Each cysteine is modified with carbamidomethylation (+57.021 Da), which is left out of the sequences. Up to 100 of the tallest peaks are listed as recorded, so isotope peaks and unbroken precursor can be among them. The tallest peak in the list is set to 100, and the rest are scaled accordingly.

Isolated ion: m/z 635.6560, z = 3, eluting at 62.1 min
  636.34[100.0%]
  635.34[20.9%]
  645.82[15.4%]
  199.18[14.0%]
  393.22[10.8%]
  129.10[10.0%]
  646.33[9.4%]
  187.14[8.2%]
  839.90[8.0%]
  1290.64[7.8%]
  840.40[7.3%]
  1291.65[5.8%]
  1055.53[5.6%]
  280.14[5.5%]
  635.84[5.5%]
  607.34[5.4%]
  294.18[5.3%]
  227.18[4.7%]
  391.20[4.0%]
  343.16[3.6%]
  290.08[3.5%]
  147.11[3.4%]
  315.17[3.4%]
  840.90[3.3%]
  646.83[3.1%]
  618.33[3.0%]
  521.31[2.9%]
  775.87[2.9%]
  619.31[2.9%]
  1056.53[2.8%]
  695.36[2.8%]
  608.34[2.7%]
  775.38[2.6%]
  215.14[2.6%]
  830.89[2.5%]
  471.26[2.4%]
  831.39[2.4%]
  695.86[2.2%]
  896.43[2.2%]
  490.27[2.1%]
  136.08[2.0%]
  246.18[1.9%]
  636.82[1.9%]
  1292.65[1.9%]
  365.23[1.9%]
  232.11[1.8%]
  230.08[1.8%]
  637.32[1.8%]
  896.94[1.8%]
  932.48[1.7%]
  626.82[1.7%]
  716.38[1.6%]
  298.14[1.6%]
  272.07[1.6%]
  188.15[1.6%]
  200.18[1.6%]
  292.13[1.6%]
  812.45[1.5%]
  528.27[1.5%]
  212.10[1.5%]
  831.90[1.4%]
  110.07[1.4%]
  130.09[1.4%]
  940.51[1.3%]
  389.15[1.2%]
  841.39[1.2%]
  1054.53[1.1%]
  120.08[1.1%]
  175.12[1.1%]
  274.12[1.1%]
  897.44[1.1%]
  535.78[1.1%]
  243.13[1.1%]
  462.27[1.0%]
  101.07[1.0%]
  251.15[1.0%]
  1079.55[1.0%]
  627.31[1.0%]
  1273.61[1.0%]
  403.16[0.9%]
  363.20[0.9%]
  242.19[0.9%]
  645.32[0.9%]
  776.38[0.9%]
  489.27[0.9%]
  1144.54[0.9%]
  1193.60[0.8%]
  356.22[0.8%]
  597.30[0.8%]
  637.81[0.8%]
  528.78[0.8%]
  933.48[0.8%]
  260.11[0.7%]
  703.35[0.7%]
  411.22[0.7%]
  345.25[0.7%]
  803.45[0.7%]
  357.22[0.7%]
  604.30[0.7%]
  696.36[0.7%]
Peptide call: IIECVPNFSEGRDLQK (very high, 98%)
Modifications: only the fixed ones
Formula: C82H133N23O27S
Theoretical neutral mass: 1903.9462 Da
Precursor error: -0.0 ppm
Intensity explained: 34%
Cleavages seen: 9 of 15
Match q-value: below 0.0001
Precursor neutral mass: 1903.946 Da
Order not shown by the fragments: S9-Q15
Matched peaks:
| m/z | ion |
|---|---|
| 645.82 | y(11)(2+) |
| 199.18 | a(2) |
| 129.10 | y(1)-18 |
| 646.33 | y(11)(2+) M+1 |
| 839.90 | y(14)(2+) |
| 1290.64 | y(11) |
| 840.40 | y(14)(2+) M+1 |
| 1291.65 | y(11) M+1 |
| 227.18 | b(2) |
| 147.11 | y(1) |
| 840.90 | y(14)(2+) M+2 |
| 646.83 | y(11)(2+) M+2 |
| 775.87 | y(13)(2+) M+1 |
| 695.36 | y(12)(2+) |
| 775.38 | y(13)(2+) |
| 830.89 | y(14)-18(2+) |
| 831.39 | y(14)-18(2+) M+1 |
| 695.86 | y(12)(2+) M+1 |
| 896.43 | y(15)(2+) |
| 1292.65 | y(11) M+2 |
| 896.94 | y(15)(2+) M+1 |
| 932.48 | y(8) |
| 200.18 | a(2) M+1 |
| 831.90 | y(14)-18(2+) M+2 |
| 130.09 | y(1)-17 |
| 389.15 | int ECV |
| 841.39 | y(14)(2+) M+3 |
| 120.08 | F immonium |
| 897.44 | y(15)(2+) M+2 |
| 101.07 | Q immonium |
| 1079.55 | y(9) |
| 1273.61 | y(11)-17 |
| 403.16 | int IEC |
| 776.38 | y(13)(2+) M+2 |
| 1193.60 | y(10) |
| 356.22 | b(3) |
| 597.30 | y(10)(2+) |
| 933.48 | y(8) M+1 |
| 696.36 | y(12)(2+) M+2 |

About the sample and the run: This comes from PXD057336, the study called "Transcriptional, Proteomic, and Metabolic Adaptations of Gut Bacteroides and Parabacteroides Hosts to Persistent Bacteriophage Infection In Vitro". Digest: trypsin. Data were collected with HCD fragmentation on Orbitrap Exploris 480.